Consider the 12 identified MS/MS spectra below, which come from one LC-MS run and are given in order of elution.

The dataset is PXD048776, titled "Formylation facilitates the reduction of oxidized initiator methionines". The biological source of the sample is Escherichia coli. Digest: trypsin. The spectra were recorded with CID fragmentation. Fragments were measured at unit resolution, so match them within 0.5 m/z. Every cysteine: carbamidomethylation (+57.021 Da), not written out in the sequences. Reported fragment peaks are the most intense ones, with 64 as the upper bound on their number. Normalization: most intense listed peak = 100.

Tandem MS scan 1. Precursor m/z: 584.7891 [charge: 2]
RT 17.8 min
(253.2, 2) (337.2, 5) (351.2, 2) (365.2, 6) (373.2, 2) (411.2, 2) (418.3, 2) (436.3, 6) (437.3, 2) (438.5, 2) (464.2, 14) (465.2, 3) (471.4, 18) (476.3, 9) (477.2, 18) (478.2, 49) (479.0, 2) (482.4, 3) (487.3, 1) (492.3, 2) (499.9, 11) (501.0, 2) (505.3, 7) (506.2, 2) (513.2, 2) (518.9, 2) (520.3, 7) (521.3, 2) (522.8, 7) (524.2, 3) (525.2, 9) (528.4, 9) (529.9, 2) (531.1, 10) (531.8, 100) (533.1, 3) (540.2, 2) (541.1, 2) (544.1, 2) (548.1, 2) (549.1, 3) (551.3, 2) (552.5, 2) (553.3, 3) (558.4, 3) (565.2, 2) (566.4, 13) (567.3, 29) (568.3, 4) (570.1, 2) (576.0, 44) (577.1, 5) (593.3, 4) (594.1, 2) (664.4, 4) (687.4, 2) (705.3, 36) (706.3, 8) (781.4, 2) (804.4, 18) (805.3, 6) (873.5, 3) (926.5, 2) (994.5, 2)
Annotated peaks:
ion	m/z
y4	505.3
y6 +EA	705.3
y7 +V	804.4
y8++ +H	471.4
y9++ +G	499.9
y10++ +G	528.4
b4	365.2
b5 +V	464.2
b6 +E	593.3
b7 +A	664.4
b10 +SNE	994.5
y5-H2O	558.4
a4	337.2
a5	436.3
prec-H2O++	576.0
b5 M+1	465.2
y4 M+1	506.2
b6 M+1	594.1
y6 M+1	706.3
y7 M+1	805.3
Suggested sequence: LGGHVEASNER
Estimated confidence: 99%
Could also be: none
Modifications: none | Chemical formula: C47H77N17O18 | Backbone bonds with an ion: 8 of 10 | Cleavage: one end was not made by the enzyme

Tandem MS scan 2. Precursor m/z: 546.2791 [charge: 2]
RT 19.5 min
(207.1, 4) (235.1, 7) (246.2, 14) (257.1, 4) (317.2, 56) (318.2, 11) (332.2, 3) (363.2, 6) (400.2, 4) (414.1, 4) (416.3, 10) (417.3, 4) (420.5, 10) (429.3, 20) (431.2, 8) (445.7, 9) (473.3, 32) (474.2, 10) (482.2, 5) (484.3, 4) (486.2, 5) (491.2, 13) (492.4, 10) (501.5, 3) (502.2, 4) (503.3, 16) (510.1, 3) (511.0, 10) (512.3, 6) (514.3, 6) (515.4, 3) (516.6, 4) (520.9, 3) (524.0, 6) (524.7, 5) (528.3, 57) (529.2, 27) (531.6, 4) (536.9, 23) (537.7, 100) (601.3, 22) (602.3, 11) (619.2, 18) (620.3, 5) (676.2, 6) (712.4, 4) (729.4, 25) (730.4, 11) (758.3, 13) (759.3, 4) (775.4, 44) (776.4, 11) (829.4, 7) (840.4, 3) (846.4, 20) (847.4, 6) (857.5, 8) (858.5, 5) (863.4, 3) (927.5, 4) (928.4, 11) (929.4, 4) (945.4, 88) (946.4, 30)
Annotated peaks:
ion	m/z
y2 +VK	246.2
y3 +A	317.2
y4 +V	416.3
y5 +G	473.3
y6 +Q	601.3
y7 +Q	729.4
y8 +Q	857.5
y8++	429.3
b2 +M(diox)A	235.1
b3 +Q	363.2
b4 +Q	491.2
b5 +Q	619.2
b6 +G	676.2
b7 +V	775.4
b8 +A	846.4
b9 +V	945.4
y7-NH3	712.4
y8-NH3	840.4
b7-NH3	758.3
b8-NH3	829.4
b9-H2O	927.5
a2	207.1
b9-NH3 or y9	928.4
prec-H2O++	537.7
y6 M+1	602.3
b5 M+1	620.3
y7 M+1	730.4
b7-NH3 M+1	759.3
b7 M+1	776.4
b8 M+1	847.4
y8 M+1	858.5
b9 M+1	946.4
Suggested sequence: M(diox)AQQQGVAVK
Estimated confidence: 90%
Could also be: none
Modifications: dioxidation on M1 | Chemical formula: C44H78N14O16S | Backbone bonds with an ion: 8 of 9

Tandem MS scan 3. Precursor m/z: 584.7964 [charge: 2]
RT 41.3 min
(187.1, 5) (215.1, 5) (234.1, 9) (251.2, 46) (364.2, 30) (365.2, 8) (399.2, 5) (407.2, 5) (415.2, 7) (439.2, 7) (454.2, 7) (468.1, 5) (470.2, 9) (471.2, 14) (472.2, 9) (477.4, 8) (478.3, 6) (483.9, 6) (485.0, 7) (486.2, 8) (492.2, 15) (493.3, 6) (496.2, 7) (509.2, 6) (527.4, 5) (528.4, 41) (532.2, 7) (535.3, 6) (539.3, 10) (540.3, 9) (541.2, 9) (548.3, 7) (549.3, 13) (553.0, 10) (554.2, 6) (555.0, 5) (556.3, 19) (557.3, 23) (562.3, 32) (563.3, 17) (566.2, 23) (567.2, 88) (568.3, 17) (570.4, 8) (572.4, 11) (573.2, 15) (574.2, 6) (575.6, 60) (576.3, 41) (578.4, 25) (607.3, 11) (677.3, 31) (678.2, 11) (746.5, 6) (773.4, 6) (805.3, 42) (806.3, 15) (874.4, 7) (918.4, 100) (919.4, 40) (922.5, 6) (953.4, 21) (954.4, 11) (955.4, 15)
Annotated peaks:
ion	m/z
y5	562.3
y6 +N(deam)	677.3
y7 +Q	805.3
y8 +L	918.4
y9++ +H	528.4
b2 +LH	251.2
b3 +L	364.2
b4 +Q	492.2
b5 +N(deam)	607.3
b2-NH3	234.1
prec-H2O++	575.6
b3 M+1	365.2
b4 M+1	493.3
y6 M+1	678.2
y7 M+1	806.3
y8 M+1	919.4
Suggested sequence: LHLQN(deam)GGSWR
Estimated confidence: 95%
Could also be: none
Modifications: deamidation on N5 | Chemical formula: C51H77N17O15 | Backbone bonds with an ion: 5 of 9

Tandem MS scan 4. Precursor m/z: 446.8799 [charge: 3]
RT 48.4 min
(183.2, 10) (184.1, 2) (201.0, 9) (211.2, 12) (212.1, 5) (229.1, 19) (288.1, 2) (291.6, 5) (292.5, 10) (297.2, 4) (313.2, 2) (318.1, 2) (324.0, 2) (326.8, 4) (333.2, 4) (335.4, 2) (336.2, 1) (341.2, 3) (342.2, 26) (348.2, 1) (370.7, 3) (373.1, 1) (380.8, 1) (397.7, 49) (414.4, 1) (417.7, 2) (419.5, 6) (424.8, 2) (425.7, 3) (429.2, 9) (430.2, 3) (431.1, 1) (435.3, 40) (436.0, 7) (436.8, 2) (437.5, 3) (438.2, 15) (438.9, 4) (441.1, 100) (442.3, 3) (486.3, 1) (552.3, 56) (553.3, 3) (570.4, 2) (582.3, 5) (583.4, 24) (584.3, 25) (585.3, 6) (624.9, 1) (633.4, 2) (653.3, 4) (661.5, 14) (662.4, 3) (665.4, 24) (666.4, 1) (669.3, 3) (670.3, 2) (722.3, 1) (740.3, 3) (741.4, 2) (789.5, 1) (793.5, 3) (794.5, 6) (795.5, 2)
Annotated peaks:
ion	m/z
y3 +M(ox)LR	435.3
y5 +SF	669.3
y5++	335.4
y9++	570.4
b2-NH3	183.2
prec-H2O+++	441.1
Suggested sequence: QAFHDASFM(ox)LR
Estimated confidence: 99%
Could also be: none
Modifications: oxidation on M9 | Chemical formula: C59H87N17O17S | Backbone bonds with an ion: 3 of 10

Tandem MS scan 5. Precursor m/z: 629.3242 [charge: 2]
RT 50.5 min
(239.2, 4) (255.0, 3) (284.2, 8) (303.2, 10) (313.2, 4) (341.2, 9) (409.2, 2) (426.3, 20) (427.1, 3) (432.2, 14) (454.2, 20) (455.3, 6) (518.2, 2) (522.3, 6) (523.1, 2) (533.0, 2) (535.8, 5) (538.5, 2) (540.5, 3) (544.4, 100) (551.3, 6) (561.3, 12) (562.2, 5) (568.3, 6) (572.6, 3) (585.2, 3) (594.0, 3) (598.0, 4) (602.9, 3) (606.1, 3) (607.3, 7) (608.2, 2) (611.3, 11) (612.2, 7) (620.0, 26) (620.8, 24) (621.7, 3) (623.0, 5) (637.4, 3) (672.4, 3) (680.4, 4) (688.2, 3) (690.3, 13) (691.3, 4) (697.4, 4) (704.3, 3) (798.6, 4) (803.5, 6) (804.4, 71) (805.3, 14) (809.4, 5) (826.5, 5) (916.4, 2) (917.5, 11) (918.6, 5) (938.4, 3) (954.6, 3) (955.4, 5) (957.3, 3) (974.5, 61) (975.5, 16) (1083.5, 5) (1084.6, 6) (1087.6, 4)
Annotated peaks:
ion	m/z
y2 +QR	303.2
y3 +E	432.2
y4 +E	561.3
y5 +E	690.3
y6 +N	804.4
y7 +I	917.5
y8 +G	974.5
y9 +L	1087.6
y9++	544.4
b3 +GIL	284.2
b4 +G	341.2
b5 +I	454.2
b6 +N	568.3
b7 +E	697.4
b8 +E	826.5
b9 +E	955.4
b10 +Q	1083.5
b6-NH3	551.3
b7-NH3	680.4
b8-NH3	809.4
b9-NH3	938.4
a4	313.2
a5	426.3
b5 M+1	455.3
y4 M+1	562.2
y5 M+1	691.3
y6 M+1	805.3
y7 M+1	918.6
y8 M+1	975.5
Suggested sequence: GILGINEEEQR
Estimated confidence: 99%
Could also be: none
Modifications: none | Chemical formula: C52H88N16O20 | Backbone bonds with an ion: 9 of 10 | Cleavage: one end was not made by the enzyme

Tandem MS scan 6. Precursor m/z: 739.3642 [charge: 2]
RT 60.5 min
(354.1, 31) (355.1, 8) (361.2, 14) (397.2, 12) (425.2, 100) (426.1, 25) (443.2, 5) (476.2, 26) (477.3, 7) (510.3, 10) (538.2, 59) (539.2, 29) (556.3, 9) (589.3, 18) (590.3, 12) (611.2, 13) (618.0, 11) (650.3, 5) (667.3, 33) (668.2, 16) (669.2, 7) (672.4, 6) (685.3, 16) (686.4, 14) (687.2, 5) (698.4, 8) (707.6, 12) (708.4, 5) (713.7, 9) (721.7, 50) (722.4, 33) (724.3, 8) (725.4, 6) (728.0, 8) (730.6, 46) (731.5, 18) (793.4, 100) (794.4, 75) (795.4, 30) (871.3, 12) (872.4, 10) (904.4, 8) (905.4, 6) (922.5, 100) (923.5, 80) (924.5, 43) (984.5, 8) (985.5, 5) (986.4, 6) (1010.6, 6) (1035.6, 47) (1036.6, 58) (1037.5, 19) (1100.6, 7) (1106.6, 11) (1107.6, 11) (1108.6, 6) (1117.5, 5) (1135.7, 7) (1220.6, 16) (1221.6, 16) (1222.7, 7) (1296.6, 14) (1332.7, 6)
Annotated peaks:
ion	m/z
y3 +TLK	361.2
y4 +D	476.2
y5 +L	589.3
y7 +GM(ox)	793.4
y7++	397.2
y8 +E	922.5
y9 +L	1035.6
y10 +A	1106.6
y11 +N	1220.6
b4	443.2
b5 +L	556.3
b6 +E	685.3
b10	1117.5
y8-H2O	904.4
b3-H2O	354.1
b4-H2O	425.2
b5-H2O	538.2
b6-H2O	667.3
b7-H2O	724.3
b8-H2O	871.3
b9-H2O	984.5
b10-NH3	1100.6
prec-H2O++	730.6
y4 M+1	477.3
Suggested sequence: EQNALEGM(ox)LDTLK
Estimated confidence: 99%
Could also be: none
Modifications: oxidation on M8 | Chemical formula: C61H104N16O24S | Backbone bonds with an ion: 8 of 12 | Cleavage: one end was not made by the enzyme

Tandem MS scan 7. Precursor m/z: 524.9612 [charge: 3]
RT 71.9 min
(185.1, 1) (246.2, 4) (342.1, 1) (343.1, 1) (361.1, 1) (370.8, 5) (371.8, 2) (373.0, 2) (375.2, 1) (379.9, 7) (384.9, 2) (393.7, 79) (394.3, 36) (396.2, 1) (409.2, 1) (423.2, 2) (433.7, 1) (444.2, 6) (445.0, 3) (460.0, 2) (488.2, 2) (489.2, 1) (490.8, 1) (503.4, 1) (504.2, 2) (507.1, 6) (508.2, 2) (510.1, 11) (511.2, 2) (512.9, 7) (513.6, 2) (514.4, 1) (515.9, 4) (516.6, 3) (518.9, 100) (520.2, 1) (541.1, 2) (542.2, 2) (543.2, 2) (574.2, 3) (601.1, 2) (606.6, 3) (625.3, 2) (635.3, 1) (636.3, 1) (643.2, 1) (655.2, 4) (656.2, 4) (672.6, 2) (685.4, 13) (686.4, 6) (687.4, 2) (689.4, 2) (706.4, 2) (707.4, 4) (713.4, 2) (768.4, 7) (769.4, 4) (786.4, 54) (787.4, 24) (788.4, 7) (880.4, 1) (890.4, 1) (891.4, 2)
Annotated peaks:
ion	m/z
y2 +VK	246.2
y5 +NVD	574.2
y8++ +TPD	444.2
b6	685.4
y7++ or b7++	393.7
y7 or b7	786.4
prec-H2O+++	518.9
b6 M+1	686.4
Suggested sequence: LPIVVYTPDNVDVK selected as M+1
Estimated confidence: 99%
Could also be: none
Modifications: none | Chemical formula: C73H118N16O22 | Backbone bonds with an ion: 3 of 13

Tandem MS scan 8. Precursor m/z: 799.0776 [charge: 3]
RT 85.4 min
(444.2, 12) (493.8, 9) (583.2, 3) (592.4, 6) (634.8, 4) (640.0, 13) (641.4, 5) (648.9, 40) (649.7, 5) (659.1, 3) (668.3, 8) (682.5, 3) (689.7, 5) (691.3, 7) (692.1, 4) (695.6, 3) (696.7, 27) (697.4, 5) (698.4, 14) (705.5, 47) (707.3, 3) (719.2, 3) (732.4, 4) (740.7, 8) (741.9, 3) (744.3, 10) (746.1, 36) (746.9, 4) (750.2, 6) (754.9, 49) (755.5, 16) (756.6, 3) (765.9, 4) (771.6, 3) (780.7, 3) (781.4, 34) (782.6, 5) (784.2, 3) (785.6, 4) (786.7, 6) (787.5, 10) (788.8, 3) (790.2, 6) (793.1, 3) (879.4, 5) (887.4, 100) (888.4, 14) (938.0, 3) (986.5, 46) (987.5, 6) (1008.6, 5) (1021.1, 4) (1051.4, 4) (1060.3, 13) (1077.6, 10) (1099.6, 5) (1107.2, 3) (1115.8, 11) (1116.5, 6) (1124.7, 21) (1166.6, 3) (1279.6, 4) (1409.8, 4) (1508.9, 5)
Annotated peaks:
ion	m/z
y7	887.4
y8 +V	986.5
y8++	493.8
y9 +I	1099.6
y12++ +DM(diox)L	746.1
y17++	1021.1
y18++ +I	1077.6
b10++	592.4
b11++ +L	648.9
b12 +I	1409.8
b12++	705.5
b13 +V	1508.9
b13++	754.9
b16++ +PLR	938.0
b18++ +DE	1060.3
b19++ +E	1124.7
b11-H2O++	640.0
b12-H2O++	696.7
b19-H2O++	1115.8
b19-H2O+++	744.3
y7++ or b8-H2O++	444.2
y7 M+1	888.4
y8 M+1	987.5
Suggested sequence: QLINTVHVDM(diox)LIVPLRDEEE
Estimated confidence: 85%
Could also be: none
Modifications: dioxidation on M10 | Chemical formula: C103H171N27O36S | Backbone bonds with an ion: 10 of 19

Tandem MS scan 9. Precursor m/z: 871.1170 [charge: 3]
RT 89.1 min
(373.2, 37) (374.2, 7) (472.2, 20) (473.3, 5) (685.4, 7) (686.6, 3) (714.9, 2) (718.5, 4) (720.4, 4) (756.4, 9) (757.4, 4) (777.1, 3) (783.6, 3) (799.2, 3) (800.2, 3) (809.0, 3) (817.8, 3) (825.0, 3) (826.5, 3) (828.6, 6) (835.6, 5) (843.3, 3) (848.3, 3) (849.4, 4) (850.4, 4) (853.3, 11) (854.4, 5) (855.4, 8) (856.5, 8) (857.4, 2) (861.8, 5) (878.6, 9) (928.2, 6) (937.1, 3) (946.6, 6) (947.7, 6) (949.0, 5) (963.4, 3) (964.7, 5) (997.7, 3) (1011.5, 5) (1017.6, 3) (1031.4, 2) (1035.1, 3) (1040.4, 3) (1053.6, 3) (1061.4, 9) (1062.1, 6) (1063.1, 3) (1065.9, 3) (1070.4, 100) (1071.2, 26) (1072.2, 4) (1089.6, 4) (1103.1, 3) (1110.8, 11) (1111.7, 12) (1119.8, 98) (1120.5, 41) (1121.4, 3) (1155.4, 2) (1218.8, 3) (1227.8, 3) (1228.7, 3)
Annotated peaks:
ion	m/z
y3 +PTR	373.2
y4 +V	472.2
y6 +NV	685.4
y7 +A	756.4
y8 +V	855.4
y16++	856.5
b17++	878.6
b19++ +VA	963.4
b21++ +NV	1070.4
b22++ +V	1119.8
b22-H2O++	1110.8
b21-H2O++ or b21-NH3++	1061.4
y3 M+1	374.2
y4 M+1	473.3
y6 M+1	686.6
y7 M+1	757.4
Suggested sequence: VALDTNTLADNVDLDNAVANVVPTR selected as M+1
Estimated confidence: 98%
Could also be: none
Modifications: none | Chemical formula: C110H184N32O41 | Backbone bonds with an ion: 6 of 24

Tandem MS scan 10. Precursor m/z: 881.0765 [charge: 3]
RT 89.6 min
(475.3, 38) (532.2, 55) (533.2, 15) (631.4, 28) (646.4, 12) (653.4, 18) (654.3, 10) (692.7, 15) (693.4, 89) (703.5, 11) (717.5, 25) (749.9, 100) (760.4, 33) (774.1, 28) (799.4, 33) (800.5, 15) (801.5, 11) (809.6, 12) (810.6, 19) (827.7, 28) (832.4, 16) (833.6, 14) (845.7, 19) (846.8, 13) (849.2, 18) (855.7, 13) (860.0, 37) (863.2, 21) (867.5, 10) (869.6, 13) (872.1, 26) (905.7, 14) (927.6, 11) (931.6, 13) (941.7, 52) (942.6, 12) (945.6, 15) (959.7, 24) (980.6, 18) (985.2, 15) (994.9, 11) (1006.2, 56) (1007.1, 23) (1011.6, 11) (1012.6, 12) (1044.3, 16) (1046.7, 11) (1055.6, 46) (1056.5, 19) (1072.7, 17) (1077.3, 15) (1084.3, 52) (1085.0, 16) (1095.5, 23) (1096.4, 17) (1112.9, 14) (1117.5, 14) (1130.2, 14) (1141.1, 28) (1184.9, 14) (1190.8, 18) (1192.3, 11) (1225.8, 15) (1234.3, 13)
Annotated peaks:
ion	m/z
y5	475.3
y6 +G	532.2
y7 +V	631.4
y8 +E	760.4
y10 +GY	980.6
y11 +N(deam)	1095.5
y18++	959.7
y19++ +A	994.9
b7	653.4
b14++	717.5
b15++ +I	774.1
b17++ +N(deam)G	860.0
b18++ +Y	941.7
b19++ +E	1006.2
b20++ +V	1055.6
b21++ +G	1084.3
b23++ +GG	1141.1
b25++ +SV	1234.3
y6 M+1	533.2
y11 M+1	1096.4
Suggested sequence: AAPENAVANAYDM(ox)VIN(deam)GYEVGGGSVR
Estimated confidence: 90%
Could also be: none
Modifications: oxidation on M13 and deamidation on N16 | Chemical formula: C112H173N31O41S | Backbone bonds with an ion: 12 of 25

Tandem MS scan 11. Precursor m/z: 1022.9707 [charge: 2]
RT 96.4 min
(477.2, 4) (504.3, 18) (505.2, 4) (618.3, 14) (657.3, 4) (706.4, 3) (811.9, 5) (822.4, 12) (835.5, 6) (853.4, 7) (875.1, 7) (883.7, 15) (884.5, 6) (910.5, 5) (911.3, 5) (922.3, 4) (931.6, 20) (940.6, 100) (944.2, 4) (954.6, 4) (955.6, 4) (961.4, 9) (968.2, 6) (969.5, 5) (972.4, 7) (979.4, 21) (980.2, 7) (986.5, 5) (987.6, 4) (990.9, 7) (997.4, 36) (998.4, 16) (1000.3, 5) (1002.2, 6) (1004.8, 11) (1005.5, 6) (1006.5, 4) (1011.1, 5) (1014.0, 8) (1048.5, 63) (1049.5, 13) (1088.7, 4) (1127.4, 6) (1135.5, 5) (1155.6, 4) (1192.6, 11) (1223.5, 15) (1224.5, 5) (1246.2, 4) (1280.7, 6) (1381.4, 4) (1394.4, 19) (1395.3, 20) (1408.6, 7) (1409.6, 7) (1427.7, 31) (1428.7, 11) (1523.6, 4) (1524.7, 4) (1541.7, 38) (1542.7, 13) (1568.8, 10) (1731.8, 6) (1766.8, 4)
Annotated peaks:
ion	m/z
y4	504.3
y5 +N	618.3
y7 +GF	822.4
y9 +PE	1048.5
y10 +S	1135.5
y11 +G	1192.6
y13 +SE	1408.6
y14 +C	1568.8
y15 +Y	1731.8
b4	477.2
b7 +CSE	853.4
b8 +G	910.5
b9 +S	997.4
b11 +PE	1223.5
b12 +G	1280.7
b13 +F	1427.7
b14 +N	1541.7
b16 +PQ	1766.8
b6-H2O	706.4
b7-H2O	835.5
b9-H2O	979.4
b13-H2O	1409.6
b14-H2O	1523.6
a9	969.5
prec-H2O++	1014.0
y4 M+1	505.2
b9-H2O M+1	980.2
b9 M+1	998.4
y9 M+1	1049.5
b11 M+1	1224.5
b13 M+1	1428.7
b14 M+1	1542.7
Suggested sequence: TLVYCSEGSPEGFNPQLF
Estimated confidence: 99%
Could also be: none
Modifications: only the fixed ones | Chemical formula: C92H133N21O30S | Backbone bonds with an ion: 11 of 17 | Cleavage: one end was not made by the enzyme

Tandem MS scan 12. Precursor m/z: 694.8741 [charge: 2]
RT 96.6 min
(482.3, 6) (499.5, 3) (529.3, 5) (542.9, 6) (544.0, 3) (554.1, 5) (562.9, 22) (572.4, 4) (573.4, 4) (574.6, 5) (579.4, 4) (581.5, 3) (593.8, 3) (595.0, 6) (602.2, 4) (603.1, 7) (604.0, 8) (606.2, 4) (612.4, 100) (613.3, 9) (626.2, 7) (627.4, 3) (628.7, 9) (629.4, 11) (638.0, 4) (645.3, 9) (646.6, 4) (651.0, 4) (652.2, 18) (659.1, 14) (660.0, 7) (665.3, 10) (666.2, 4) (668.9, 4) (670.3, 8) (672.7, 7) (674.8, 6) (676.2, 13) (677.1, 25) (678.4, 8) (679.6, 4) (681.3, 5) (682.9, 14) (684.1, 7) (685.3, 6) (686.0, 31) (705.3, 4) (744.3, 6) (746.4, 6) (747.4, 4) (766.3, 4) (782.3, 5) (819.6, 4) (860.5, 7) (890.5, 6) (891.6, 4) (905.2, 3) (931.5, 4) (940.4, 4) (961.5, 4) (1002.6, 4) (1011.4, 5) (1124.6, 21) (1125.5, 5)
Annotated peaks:
ion	m/z
y6	645.3
y7 +T	746.4
y8 +N	860.5
y9 +A	931.5
y10 +A	1002.6
b6	529.3
b8 +NT	744.3
b10 +PV	940.4
b11 +A	1011.4
b12 +L	1124.6
y6-H2O	627.4
prec-H2O++	686.0
y7 M+1	747.4
b12 M+1	1125.5
Suggested sequence: SVAEAANTPVALVF
Estimated confidence: 90%
Could also be: none
Modifications: none | Chemical formula: C63H101N15O20 | Backbone bonds with an ion: 8 of 13 | Cleavage: one end was not made by the enzyme